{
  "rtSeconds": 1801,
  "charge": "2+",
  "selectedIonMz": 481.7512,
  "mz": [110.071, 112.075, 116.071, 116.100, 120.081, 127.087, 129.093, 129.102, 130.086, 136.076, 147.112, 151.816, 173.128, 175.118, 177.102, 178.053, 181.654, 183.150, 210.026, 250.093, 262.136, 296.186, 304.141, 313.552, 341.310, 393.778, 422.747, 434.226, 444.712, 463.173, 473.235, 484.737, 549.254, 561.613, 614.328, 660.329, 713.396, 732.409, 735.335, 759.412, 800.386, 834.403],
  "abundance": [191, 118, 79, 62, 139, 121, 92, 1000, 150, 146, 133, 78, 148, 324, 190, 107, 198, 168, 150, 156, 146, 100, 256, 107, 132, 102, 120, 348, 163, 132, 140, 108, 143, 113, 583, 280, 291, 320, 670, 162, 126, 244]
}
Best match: KVWDTADK (0.99)
Chemical formula: C43H67N11O14 | Calculated monoisotopic mass: 961.4869 Da | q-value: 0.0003 | Protein match: Probable fatty acid synthase Fas (Fatty acid synthetase) (fas, P95029) | Position in protein: 1359-1366 | Taxon: Mycobacterium tuberculosis | Measured neutral mass: 961.488 Da
Annotation: 129.102 -> y1-H2O, 130.086 -> y1-NH3, 147.112 -> y1, 262.136 -> y2, 434.226 -> y4, 473.235 -> parent-NH3++, 549.254 -> y5, 735.335 -> y6, 834.403 -> y7

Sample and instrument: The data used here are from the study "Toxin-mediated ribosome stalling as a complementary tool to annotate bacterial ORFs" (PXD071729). Sample species: Mycobacterium tuberculosis H37Rv. Proteins were proteolysed with trypsin. Data acquired on Orbitrap Eclipse.